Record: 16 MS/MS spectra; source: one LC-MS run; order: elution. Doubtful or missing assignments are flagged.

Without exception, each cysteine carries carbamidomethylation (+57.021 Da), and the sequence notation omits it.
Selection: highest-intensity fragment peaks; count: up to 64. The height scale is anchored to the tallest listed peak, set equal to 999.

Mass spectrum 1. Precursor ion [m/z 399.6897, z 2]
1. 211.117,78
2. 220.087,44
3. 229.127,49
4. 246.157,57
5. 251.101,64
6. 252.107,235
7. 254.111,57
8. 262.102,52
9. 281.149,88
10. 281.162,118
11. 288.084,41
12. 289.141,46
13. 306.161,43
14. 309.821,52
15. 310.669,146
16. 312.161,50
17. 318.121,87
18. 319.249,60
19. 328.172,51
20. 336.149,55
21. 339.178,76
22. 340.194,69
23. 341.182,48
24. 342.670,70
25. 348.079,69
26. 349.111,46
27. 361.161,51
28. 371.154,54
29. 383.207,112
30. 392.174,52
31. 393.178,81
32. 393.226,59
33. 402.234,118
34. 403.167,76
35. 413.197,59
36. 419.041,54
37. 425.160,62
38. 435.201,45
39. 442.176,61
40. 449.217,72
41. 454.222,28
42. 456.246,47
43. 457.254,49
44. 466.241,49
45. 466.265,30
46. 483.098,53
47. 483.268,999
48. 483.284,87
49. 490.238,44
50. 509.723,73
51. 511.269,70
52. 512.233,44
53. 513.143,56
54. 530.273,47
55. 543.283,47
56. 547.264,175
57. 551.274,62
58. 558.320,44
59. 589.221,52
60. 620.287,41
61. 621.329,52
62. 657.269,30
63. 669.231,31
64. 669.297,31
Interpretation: GGHM[+15.9949]PGAR
Probability: 90%
Close rivals: none close
Mods: oxidation on M4
Error: +5.7 ppm
Share of listed intensity explained: 37%
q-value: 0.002
Order taken from the database: M4-G6, A7-R8
Labelled peaks:
- 483.27: y5-CH4SO
- 252.11: b3
- 547.26: y5
- 310.67: y6-CH4SO²⁺
- 383.21: y4-NH3
- 342.67: y6²⁺
- 246.16: y2
- 229.13: y2-NH3

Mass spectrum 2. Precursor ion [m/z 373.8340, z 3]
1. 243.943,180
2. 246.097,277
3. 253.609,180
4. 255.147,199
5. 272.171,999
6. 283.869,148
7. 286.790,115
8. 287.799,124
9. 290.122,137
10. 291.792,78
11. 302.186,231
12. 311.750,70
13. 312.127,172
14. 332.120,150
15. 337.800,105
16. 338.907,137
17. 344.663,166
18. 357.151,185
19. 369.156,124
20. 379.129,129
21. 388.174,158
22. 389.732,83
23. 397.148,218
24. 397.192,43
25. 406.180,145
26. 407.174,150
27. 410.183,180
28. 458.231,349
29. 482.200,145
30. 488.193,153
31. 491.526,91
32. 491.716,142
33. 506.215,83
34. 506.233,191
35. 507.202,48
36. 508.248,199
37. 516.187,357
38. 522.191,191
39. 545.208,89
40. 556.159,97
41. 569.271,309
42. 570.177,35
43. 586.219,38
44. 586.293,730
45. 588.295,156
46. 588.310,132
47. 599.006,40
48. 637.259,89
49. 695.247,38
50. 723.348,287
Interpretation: HDERYM[+15.9949]PR
Probability: 70%
Close rivals: something else [30%]
Labelled peaks:
- 272.17: y2
- 255.15: y2-NH3
- 491.72: y7²⁺

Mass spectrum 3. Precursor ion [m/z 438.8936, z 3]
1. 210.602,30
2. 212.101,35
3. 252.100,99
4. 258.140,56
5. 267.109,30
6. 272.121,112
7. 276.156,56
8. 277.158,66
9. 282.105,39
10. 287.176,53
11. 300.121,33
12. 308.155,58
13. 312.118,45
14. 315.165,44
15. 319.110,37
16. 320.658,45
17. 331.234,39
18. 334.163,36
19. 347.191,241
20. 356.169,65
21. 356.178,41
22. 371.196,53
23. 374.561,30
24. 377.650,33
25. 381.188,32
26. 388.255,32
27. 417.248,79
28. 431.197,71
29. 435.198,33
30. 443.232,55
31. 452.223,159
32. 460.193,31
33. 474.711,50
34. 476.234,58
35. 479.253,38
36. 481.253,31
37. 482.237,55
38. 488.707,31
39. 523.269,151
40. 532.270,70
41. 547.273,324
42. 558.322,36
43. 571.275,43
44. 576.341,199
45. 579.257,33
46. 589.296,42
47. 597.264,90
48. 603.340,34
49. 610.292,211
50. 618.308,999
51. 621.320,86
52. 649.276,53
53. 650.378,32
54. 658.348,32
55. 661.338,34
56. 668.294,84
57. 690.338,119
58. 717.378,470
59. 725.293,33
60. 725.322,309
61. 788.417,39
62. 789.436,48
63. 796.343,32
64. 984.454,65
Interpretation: HDKTDAASTGLAK
Probability: 90%
Close rivals: none close
Mods: none
Error: +1.1 ppm
Share of listed intensity explained: 10%
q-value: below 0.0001
Order taken from the database: H1-K3, S8-T9, L11-K13
Labelled peaks:
- 576.34: y6
- 597.26: b5
- 668.29: b6
- 482.24: b4
- 331.23: y3
- 558.32: y6-H2O
- 579.26: b5-H2O
- 381.19: b3
- 388.26: y4

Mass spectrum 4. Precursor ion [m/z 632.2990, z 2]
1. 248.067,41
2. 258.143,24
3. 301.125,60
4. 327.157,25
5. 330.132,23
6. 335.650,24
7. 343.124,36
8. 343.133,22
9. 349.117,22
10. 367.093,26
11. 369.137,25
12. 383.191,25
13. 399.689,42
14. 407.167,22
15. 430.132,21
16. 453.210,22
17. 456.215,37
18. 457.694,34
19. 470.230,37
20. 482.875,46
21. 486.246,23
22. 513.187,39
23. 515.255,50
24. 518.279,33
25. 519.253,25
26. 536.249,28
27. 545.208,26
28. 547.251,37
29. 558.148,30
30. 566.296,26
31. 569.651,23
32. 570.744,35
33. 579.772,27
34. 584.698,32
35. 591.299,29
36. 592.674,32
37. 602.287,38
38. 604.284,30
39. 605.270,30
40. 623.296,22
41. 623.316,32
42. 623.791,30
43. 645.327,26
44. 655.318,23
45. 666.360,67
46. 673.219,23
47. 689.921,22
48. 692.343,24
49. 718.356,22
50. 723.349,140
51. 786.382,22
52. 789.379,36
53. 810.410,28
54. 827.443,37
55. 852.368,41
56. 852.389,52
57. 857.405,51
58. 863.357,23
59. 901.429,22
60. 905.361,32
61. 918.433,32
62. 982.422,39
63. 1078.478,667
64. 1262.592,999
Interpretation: GKPEEGGFSAER
Probability: 90%
Close rivals: none close
Mods: none
Error: -4.5 ppm
Share of listed intensity explained: 26%
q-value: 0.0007
Order taken from the database: G1-K2, P3-E4, G6-R12
Labelled peaks:
- 1078.48: y10
- 723.35: y7
- 852.39: y8
- 623.79: prec-NH3²⁺
- 591.30: y5-H2O
- 536.25: b11-H2O²⁺
- 623.30: prec-H2O²⁺

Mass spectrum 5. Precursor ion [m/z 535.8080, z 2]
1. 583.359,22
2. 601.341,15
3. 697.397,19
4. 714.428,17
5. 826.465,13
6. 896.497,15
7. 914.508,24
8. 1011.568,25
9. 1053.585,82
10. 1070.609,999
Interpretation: RAEILNQAR
Probability: 90%
Close rivals: none close
Mods: none
Error: +2.1 ppm
Share of listed intensity explained: 90%
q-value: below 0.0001
Order taken from the database: A2-E3, Q7-A8
Labelled peaks:
- 1070.61: prec
- 914.51: y8
- 583.36: b5
- 697.40: b6
- 714.43: y6
- 601.34: y5
- 896.50: b8

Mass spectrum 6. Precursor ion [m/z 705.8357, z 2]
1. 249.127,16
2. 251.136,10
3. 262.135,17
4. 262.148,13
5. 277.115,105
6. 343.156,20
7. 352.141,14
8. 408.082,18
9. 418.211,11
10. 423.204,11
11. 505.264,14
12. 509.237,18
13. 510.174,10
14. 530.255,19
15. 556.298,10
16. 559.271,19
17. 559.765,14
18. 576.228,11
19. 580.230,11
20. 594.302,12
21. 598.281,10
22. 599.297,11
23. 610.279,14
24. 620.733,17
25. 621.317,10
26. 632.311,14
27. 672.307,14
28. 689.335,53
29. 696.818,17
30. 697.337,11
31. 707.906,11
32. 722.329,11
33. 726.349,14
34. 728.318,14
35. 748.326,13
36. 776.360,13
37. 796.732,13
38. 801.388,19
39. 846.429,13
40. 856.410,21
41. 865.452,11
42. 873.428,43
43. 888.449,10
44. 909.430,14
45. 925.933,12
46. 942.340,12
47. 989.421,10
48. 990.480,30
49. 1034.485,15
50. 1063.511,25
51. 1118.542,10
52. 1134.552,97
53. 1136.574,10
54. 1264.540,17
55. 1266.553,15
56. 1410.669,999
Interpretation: FEAGQRPESFDK
Probability: 99%
Close rivals: none close
Mods: none
Error: -0.5 ppm
Share of listed intensity explained: 21%
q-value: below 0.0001
Order taken from the database: G4-R6, P7-F10
Labelled peaks:
- 277.12: b2
- 1134.55: y10
- 689.34: b6
- 1063.51: y9
- 559.27: y10-NH3²⁺
- 262.14: y2
- 696.82: prec-H2O²⁺
- 1264.54: b11
- 249.13: a2
- 632.31: y11²⁺
- 672.31: b6-NH3
- 576.23: PESFD internal
- 697.34: prec-NH3²⁺
- 722.33: y6

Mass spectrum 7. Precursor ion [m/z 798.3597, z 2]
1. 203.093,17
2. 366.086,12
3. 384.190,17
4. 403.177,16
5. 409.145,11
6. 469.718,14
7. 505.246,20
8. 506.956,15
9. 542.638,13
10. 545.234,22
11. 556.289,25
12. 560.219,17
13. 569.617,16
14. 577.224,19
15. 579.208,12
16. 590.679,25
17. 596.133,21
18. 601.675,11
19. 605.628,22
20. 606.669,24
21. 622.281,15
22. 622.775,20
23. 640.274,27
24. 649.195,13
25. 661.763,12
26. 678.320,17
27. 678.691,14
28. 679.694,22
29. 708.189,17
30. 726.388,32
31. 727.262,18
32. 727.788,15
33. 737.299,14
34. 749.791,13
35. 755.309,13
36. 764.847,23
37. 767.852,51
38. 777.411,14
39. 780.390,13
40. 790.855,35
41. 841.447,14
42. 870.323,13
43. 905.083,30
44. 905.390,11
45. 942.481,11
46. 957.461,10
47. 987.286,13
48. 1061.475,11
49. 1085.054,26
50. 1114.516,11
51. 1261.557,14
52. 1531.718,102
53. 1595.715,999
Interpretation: NRGDIAVDDASM[+15.9949]MKG
Probability: 80%
Close rivals: NRGDIAVDDASMM[+15.9949]KG [10%]
Labelled peaks (top candidate):
- 1595.72: prec
- 726.39: b7
- 640.27: y6
- 556.29: b5
- 505.25: b10-H2O²⁺
- 622.78: b12-NH3²⁺
- 622.28: y6-H2O
- 469.72: b9-H2O²⁺
- 737.30: y7-H2O
- 1261.56: b12
- 870.32: y8
- 755.31: y7
- 1114.52: b11

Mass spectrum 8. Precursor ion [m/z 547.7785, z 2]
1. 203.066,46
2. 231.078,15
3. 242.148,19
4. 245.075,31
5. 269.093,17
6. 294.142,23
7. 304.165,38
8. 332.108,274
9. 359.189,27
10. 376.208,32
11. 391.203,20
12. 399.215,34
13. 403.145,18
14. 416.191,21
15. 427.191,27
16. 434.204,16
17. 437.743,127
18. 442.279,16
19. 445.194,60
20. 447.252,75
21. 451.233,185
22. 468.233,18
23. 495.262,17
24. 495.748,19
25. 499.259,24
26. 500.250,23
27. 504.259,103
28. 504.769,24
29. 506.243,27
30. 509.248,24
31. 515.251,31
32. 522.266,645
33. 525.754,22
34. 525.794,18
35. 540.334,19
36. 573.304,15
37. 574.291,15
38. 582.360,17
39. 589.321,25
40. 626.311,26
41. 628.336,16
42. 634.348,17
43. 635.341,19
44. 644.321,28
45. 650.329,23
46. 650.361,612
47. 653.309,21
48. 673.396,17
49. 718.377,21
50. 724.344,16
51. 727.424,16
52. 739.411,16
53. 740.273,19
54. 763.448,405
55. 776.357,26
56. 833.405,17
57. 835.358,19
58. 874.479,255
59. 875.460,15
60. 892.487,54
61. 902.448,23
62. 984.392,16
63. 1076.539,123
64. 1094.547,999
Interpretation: SDELKAFER
Probability: 99%
Close rivals: none close
Mods: none
Error: +1.9 ppm
Share of listed intensity explained: 79%
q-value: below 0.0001
Order taken from the database: E8-R9
Labelled peaks:
- 1094.55: prec
- 522.27: y4
- 650.36: y5
- 763.45: y6
- 332.11: b3
- 874.48: y7-H2O
- 451.23: y3
- 437.74: y7-H2O²⁺
- 504.26: y8²⁺
- 445.19: b4
- 892.49: y7
- 203.07: b2
- 304.17: y2
- 245.08: DE internal
- 644.32: b6
- 626.31: b6-H2O
- 495.75: y8-NH3²⁺
- 495.26: y8-H2O²⁺
- 434.20: y3-NH3
- 875.46: y7-NH3

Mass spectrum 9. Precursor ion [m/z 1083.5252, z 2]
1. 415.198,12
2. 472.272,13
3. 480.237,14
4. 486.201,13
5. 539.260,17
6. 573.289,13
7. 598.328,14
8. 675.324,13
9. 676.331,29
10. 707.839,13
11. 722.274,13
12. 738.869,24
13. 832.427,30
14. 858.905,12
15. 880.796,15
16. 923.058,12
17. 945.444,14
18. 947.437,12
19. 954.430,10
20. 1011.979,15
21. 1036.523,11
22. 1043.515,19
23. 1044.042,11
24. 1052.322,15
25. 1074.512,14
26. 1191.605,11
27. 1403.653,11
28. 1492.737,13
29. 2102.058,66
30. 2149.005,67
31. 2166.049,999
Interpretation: CELTGIGPM[+15.9949]VGHNVSHSNIK
Probability: 60%
Close rivals: something else [40%]
Labelled peaks:
- 2166.05: prec
- 598.33: y5
- 1074.51: b10
- 1492.74: y14
- 486.20: b4-H2O
- 1191.61: y11

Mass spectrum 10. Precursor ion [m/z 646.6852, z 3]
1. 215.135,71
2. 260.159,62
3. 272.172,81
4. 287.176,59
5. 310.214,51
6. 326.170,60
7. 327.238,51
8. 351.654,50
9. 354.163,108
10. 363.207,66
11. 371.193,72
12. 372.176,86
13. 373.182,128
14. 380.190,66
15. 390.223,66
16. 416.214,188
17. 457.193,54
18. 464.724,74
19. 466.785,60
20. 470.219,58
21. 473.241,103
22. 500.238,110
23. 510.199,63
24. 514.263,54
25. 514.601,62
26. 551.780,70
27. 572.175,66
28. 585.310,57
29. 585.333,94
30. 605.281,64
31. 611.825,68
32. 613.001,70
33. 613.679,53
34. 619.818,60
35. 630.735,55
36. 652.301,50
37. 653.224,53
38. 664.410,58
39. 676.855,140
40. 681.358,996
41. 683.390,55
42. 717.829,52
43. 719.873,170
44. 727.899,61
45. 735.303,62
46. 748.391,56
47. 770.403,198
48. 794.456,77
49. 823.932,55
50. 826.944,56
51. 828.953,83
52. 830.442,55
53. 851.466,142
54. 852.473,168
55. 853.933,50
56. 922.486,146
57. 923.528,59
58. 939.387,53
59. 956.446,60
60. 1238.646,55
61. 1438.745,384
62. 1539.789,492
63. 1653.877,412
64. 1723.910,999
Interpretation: TLALTSLHRDDEAVVAAR
Probability: 90%
Close rivals: none close
Mods: none
Error: +0.4 ppm
Share of listed intensity explained: 38%
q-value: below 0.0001
Order taken from the database: S6-L7, H8-R9, D11-E12, A13-R18
Labelled peaks:
- 1723.91: y16
- 1539.79: y14
- 1438.75: y13
- 770.40: y14²⁺
- 719.87: y13²⁺
- 676.86: b12²⁺
- 473.24: y9²⁺
- 464.72: y9-NH3²⁺
- 215.14: b2
- 613.00: y17³⁺
- 619.82: y11²⁺
- 826.94: y15²⁺
- 830.44: y8
- 1238.65: y11
- 853.93: y16-NH3²⁺
Probable co-eluting peptide: EEIAGLPPAPDGK, charge 2, m/z 647.34; its peaks: b3 372.18, y4 416.21, b5 500.24, y7 681.36, y9 851.47

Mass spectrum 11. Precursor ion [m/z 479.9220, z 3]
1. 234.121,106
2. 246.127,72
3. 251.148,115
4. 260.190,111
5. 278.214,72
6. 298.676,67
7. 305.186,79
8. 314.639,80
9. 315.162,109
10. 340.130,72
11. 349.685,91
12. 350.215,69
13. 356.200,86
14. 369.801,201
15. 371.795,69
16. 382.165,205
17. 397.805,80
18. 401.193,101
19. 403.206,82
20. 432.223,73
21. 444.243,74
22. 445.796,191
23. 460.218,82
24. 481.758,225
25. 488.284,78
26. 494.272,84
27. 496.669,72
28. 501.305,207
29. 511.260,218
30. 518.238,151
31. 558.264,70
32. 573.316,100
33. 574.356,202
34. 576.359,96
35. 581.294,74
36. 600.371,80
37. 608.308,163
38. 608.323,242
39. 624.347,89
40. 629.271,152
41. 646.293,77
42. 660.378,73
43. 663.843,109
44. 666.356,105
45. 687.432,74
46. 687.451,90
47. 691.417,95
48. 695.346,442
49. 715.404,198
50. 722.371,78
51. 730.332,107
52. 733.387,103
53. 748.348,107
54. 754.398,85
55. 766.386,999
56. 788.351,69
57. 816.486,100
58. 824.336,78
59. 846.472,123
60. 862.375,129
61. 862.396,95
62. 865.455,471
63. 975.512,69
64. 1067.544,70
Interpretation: LVLHIDTQDMPR
Probability: 90%
Close rivals: none close
Mods: none
Error: -0.3 ppm
Share of listed intensity explained: 9%
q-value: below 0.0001
Order taken from the database: L1-I5, M10-R12
Labelled peaks:
- 629.27: y5-NH3
- 518.24: y4
- 862.38: y7
- 730.33: y6-NH3
- 691.42: b6
- 403.21: y3
- 646.29: y5

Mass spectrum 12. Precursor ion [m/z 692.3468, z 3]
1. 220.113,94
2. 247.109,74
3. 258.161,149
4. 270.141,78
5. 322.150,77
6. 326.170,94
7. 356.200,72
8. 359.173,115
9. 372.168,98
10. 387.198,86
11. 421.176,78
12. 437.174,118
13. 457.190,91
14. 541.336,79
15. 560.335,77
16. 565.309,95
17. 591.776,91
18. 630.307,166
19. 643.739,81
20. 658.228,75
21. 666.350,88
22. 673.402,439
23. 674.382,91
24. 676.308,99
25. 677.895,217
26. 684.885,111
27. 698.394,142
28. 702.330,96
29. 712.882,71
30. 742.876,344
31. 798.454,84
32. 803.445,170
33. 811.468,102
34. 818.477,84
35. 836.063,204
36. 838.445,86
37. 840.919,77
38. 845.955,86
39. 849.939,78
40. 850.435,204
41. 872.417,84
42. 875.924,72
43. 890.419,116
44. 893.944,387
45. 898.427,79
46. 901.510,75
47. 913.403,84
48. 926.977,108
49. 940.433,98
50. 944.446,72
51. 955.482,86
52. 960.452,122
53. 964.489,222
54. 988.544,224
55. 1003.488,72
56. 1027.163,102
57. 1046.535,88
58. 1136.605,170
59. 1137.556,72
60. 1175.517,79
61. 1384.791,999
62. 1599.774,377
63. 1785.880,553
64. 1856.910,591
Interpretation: FAASVDPDHFSVEGSGVVVR
Probability: 99%
Close rivals: none close
Mods: none
Error: +3.2 ppm
Share of listed intensity explained: 35%
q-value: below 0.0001
Order taken from the database: P7-H9, V12-E13, G14-R20
Labelled peaks:
- 1856.91: y18
- 1785.88: y17
- 673.40: y7
- 1599.77: y15
- 742.88: y14²⁺
- 988.54: y10
- 964.49: y19²⁺
- 359.17: b4-H2O
- 372.17: HFS internal
- 940.43: b9
- 955.48: y19-H2O²⁺
- 849.94: y16²⁺
- 840.92: y16-H2O²⁺
- 901.51: y9

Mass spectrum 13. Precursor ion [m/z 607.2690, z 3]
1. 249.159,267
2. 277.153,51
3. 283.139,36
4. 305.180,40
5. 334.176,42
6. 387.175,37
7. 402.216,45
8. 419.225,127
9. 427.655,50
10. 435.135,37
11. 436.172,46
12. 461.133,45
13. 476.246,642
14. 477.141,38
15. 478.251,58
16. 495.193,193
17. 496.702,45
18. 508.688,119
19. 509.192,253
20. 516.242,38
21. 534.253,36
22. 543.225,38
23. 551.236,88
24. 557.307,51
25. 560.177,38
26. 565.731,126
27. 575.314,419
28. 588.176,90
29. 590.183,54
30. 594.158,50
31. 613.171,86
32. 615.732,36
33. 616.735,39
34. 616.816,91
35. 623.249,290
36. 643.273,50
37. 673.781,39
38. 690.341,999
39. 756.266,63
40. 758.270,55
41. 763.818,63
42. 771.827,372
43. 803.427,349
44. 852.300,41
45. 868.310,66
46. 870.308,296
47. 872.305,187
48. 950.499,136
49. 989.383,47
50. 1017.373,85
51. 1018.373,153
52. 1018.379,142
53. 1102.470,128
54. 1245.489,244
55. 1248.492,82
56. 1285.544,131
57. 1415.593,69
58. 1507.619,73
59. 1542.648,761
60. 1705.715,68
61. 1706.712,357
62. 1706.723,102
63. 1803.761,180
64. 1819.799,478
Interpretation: EVM[+15.9949]GATNPENADEGTIR
Probability: 60%
Close rivals: something else [40%]
Labelled peaks:
- 690.34: y6
- 575.31: y5
- 1245.49: b12
- 557.31: y5-H2O

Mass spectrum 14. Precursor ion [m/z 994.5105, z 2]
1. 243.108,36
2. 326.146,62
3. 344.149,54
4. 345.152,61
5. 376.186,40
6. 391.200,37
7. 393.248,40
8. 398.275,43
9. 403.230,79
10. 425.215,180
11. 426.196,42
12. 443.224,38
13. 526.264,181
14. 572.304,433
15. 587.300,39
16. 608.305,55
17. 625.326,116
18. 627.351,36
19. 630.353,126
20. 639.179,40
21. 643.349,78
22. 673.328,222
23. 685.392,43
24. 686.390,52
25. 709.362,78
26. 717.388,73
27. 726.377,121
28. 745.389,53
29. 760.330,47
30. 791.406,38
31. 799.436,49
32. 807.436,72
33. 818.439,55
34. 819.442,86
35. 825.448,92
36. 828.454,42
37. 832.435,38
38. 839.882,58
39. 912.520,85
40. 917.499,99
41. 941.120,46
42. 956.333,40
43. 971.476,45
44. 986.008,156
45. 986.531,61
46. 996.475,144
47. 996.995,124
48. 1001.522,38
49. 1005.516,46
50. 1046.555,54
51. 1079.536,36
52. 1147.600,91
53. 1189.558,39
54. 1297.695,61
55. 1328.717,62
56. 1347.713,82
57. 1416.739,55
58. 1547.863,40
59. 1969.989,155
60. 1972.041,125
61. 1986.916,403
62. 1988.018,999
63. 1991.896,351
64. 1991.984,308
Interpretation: AGSFNTLGADAAINLPVNDK
Probability: 90%
Close rivals: none close
Mods: none
Error: +2.7 ppm
Share of listed intensity explained: 31%
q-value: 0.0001
Order taken from the database: A1-L7, G8-A12, P16-V17, N18-K20
Labelled peaks:
- 1988.02: prec
- 572.30: y5
- 673.33: b7-H2O
- 986.01: prec-NH3²⁺
- 912.52: y8
- 1297.70: y13
- 799.44: y7
- 685.39: y6
- 376.19: y3

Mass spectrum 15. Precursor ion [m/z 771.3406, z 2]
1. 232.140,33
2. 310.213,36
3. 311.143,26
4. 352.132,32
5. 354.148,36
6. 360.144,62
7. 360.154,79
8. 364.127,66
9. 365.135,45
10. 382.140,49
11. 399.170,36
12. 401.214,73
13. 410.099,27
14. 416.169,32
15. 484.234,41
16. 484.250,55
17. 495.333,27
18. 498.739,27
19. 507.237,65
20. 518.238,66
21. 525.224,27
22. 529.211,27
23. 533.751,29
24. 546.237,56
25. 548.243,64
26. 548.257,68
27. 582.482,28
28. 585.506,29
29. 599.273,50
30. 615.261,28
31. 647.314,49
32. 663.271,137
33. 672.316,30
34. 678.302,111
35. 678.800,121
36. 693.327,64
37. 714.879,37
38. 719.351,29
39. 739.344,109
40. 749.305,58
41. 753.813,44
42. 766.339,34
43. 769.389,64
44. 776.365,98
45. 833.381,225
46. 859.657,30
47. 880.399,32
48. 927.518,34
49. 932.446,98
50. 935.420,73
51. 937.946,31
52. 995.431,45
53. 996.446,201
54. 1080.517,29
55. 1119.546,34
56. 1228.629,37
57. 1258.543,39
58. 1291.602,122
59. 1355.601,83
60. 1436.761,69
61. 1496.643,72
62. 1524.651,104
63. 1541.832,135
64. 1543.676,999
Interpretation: WPDFYGIDM[+15.9949]PER
Probability: 99%
Close rivals: none close
Mods: oxidation on M9
Error: +0.6 ppm
Share of listed intensity explained: 40%
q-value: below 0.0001
Order taken from the database: P10-R12
Labelled peaks:
- 833.38: y7
- 996.45: y8
- 663.27: y5
- 1291.60: y11-CH4SO
- 678.80: y11²⁺ M+1
- 678.30: y11²⁺
- 739.34: prec-CH4SO²⁺
- 932.45: y8-CH4SO
- 776.37: y6
- 1355.60: y11
- 360.15: PDF internal
- 401.21: y3
- 518.24: a4
- 548.24: y4
- 769.39: y7-CH4SO
- 693.33: PDFYGI internal
- 546.24: b4
- 484.25: y4-CH4SO
- 1258.54: y10
- 399.17: b3
Probable co-eluting peptide: LPVIAISEPNADFR, charge 2, m/z 771.42; its peaks: b3 310.21, y6 719.35, y8 935.42, y10 1119.55

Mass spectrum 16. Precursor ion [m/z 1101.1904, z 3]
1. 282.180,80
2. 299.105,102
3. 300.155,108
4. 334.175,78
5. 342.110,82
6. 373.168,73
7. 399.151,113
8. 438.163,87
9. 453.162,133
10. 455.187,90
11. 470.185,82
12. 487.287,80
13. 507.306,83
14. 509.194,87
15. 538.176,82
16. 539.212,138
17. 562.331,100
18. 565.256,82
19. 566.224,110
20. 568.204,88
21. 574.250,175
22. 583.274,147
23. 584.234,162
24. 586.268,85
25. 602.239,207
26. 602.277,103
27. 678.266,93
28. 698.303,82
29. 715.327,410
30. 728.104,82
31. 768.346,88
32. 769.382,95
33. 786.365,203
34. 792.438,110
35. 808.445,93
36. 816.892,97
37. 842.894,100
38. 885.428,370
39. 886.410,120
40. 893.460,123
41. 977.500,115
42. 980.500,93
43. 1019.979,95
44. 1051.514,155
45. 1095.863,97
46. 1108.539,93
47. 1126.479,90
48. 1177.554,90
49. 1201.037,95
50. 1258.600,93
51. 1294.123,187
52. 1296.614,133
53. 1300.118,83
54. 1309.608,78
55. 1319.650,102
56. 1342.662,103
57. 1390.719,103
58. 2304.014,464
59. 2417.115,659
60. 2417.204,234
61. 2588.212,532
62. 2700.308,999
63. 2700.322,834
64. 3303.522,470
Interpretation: GEDNSVIAVIGDGSLGAGM[+15.9949]AYEAMNAATDTTKR
Probability: 55%
Close rivals: GEDNSVIAVIGDGSLGAGMAYEAM[+15.9949]NAATDTTKR [5%]; something else [40%]
Labelled peaks (top candidate):
- 2700.31: y27
- 2417.12: y24
- 2304.01: y23
- 715.33: b7
- 885.43: b9
- 602.24: b6
- 786.37: b8
- 1294.12: y26²⁺
- 574.25: a6
- 584.23: b6-H2O
- 1296.61: b14-H2O
- 977.50: y9
- 980.50: b10-H2O
- 1108.54: y10
- 1258.60: y25²⁺
- 768.35: b8-H2O
- 698.30: b7-NH3

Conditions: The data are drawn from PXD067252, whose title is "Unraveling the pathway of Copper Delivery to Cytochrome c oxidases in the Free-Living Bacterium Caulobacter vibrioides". Organism of origin: Caulobacter vibrioides NA1000. Sample details: strain: NA1000; material: whole cells. Protease for the digest: trypsin. Measured on timsTOF Pro.